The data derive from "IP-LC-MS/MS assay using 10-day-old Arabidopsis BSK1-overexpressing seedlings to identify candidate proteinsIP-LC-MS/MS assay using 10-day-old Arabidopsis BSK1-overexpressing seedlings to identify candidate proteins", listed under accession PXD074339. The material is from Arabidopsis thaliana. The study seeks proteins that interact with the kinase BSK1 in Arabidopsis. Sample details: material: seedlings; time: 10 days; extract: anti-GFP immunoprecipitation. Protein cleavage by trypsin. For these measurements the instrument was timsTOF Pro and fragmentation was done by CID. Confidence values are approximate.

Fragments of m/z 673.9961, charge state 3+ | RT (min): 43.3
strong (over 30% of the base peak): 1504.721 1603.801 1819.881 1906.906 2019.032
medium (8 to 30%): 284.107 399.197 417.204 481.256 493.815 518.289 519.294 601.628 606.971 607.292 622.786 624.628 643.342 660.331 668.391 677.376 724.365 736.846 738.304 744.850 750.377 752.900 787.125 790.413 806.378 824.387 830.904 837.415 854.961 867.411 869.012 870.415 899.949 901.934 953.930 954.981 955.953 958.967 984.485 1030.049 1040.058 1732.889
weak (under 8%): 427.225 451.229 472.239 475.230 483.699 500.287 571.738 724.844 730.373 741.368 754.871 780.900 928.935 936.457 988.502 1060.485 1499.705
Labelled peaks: 518.289 -> y4, 724.365 -> y11^2+, 1504.721 -> y12 +G, 1603.801 -> y13 +V, 1819.881 -> y15 +SE, 607.292 -> y15^3+, 1906.906 -> y16 +S, 417.204 -> b4, 901.934 -> y15-17^2+, 399.197 -> b4-18, 741.368 -> b7-18
Likeliest peptide: LSSEVGWNHYDTIKELE (confidence 0.45)
Observed mass: 2018.966 Da